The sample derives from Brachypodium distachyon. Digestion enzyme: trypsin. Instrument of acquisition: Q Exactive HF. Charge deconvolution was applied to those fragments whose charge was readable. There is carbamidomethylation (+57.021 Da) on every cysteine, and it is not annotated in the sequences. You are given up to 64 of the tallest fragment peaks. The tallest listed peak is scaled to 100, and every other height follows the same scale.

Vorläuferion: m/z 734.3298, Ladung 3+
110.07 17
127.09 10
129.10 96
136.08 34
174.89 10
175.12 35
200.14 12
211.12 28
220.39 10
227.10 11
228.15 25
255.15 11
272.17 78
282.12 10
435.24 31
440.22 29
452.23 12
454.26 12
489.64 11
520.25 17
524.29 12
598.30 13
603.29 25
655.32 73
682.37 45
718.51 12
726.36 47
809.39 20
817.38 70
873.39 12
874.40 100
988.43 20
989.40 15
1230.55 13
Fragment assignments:
175.12: y1 +R
272.17: y2 +P
435.24: y3 +Y
598.30: y4 +Y
655.32: y5 +G
726.36: y6 +A
873.39: y7 +M[Oxidation]
988.43: y8 +D
228.15: b2 +AR
440.22: b4 +PD
603.29: b5 +Y
817.38: b7 +VD
874.40: b8 +G
255.15: y2-NH3
809.39: y7-CH4SO
211.12: b2-NH3
136.08: Imm-Y
Top candidate: ARPDYVDGPGGQDM[Oxidation]AGYYPR
Reliability: almost certain
Elemental formula: C95H137N27O32S | Calculated monoisotopic mass: 2199.9644 Da | Measured neutral mass: 2199.968 Da | Residues whose order the peaks leave open: A1-R2, P3-D4, V6-D7, P9-Q12